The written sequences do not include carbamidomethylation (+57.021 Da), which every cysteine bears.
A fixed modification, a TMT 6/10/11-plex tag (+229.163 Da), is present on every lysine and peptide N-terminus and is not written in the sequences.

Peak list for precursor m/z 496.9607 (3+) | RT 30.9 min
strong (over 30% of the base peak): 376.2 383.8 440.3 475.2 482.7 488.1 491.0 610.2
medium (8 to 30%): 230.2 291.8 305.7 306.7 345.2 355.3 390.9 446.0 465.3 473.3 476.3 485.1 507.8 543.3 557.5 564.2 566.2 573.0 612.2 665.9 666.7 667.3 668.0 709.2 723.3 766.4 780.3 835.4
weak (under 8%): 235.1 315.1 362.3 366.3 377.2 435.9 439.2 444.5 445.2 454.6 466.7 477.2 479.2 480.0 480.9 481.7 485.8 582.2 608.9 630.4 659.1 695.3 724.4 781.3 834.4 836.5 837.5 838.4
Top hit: DQHLGPHVK
How sure: 0.99
PTMs: only the fixed ones; Molecular formula: C61[13C]8H111N17[15N]2O17; Bond coverage: 8 of 8; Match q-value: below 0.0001; Source protein: RIMS-binding protein 2 (Rimbp2, Q80U40); Position in protein: 624-632; Precursor neutral mass: 1487.860 Da; Order not fixed by the main ion series: none
Labelled peaks:
376.2 → y1
475.2 → y2
612.2 → y3
306.7 → y3^2
709.2 → y4
355.3 → y4^2
766.4 → y5
383.8 → y5^2
440.3 → y6^2
573.0 → y8^2
345.2 → b1
473.3 → b2
610.2 → b3
305.7 → b3^2
723.3 → b4
362.3 → b4^2
780.3 → b5
390.9 → b5^2
439.2 → b6^2
507.8 → b7^2
557.5 → b8^2
445.2 → a2
582.2 → a3
491.0 → prec-H2O^3
377.2 → y1 isotope
476.3 → y2 isotope
724.4 → b4 isotope
781.3 → b5 isotope

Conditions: Sampled organism(s): Mus musculus. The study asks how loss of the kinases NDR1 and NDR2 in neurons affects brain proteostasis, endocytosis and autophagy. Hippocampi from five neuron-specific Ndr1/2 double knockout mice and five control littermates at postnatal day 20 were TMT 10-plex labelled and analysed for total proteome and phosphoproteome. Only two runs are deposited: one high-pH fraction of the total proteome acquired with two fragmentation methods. Cleaved with trypsin. Fragmentation was carried out by CID, with Orbitrap Eclipse as the instrument. Fragment m/z values are accurate only to about 0.5.